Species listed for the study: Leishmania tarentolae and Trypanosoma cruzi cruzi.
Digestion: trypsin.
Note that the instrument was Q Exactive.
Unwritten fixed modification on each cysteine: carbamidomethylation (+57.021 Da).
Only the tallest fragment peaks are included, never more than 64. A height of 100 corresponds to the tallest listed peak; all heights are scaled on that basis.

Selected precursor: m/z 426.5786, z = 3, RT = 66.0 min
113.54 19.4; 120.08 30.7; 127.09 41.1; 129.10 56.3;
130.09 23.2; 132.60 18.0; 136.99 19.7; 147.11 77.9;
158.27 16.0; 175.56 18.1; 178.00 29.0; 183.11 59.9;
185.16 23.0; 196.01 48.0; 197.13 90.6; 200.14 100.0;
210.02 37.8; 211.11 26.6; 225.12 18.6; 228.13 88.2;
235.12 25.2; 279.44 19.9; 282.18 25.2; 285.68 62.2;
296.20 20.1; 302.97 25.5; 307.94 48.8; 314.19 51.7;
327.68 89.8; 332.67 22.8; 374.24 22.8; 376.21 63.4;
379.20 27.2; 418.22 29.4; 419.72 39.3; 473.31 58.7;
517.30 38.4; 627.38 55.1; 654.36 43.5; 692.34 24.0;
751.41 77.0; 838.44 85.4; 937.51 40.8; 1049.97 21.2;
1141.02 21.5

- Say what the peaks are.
  129.10  y_1-H2O
130.09  y_1-NH3
147.11  y_1
200.14  a_2
211.11  b_2-NH3
228.13  b_2
235.12  int(PH)
327.68  y_6^2+
376.21  y_7^2+
379.20  int(HVAA)
418.22  y_4
419.72  y_8^2+
517.30  y_5
654.36  y_6
751.41  y_7
838.44  y_8
937.51  y_9

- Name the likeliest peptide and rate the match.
  1. LNLVSPHVAAEK, 0.99